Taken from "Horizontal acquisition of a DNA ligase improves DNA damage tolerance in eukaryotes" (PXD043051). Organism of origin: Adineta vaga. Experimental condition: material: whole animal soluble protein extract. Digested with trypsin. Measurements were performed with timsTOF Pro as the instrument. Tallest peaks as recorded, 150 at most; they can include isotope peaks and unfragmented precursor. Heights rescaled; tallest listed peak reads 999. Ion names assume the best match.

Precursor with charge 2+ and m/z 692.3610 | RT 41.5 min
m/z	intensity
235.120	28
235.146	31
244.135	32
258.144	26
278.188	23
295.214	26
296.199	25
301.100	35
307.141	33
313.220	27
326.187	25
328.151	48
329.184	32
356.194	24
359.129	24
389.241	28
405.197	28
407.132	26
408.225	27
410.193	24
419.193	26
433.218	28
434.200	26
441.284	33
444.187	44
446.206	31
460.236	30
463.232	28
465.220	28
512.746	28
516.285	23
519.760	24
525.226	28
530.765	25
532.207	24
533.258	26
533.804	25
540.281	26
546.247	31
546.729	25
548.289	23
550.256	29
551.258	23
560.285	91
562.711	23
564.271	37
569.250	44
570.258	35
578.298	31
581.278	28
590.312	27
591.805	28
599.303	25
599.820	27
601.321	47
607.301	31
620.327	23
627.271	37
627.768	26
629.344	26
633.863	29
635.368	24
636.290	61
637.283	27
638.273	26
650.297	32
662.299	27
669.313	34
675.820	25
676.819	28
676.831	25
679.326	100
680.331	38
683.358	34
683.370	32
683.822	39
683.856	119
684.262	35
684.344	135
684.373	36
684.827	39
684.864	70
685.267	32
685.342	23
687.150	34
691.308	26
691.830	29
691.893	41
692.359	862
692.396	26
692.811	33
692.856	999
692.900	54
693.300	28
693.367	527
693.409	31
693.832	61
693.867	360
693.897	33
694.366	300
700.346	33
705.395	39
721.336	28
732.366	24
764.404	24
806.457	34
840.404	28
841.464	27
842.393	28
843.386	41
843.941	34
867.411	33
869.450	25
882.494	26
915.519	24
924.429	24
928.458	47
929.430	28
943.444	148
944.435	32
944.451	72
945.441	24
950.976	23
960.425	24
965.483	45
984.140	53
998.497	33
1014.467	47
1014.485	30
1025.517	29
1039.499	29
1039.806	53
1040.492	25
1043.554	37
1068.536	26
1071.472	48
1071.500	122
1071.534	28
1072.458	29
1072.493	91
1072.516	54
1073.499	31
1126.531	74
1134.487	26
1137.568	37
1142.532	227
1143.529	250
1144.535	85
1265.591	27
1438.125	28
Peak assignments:
mz,ion
295.214,b3-H2O
296.199,b3-NH3
313.220,b3
441.284,b5
548.289,y4
662.299,y5-NH3
679.326,y5
680.331,y5 M+1
683.358,parent-H2O²⁺
683.856,parent-NH3²⁺
692.359,parent²⁺
692.856,parent²⁺ M+1
705.395,b7
842.393,y6
943.444,y7
944.451,y7 M+1
965.483,b9
1014.467,y8
1071.500,y9
1142.532,y10
1143.529,y10 M+1
1144.535,y10 M+2
Proposed peptides: {"KLAGATYMEIMR": "99%"}
PTMs: none
Formula: C60H102N16O17S2
Precursor mass error: +1.7 ppm
Matched intensity: 39%
Backbone bonds with an ion: 8 of 11
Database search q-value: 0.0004
Neutral mass: 1382.707 Da
Order not shown by the fragments: K1-L2, I10-R12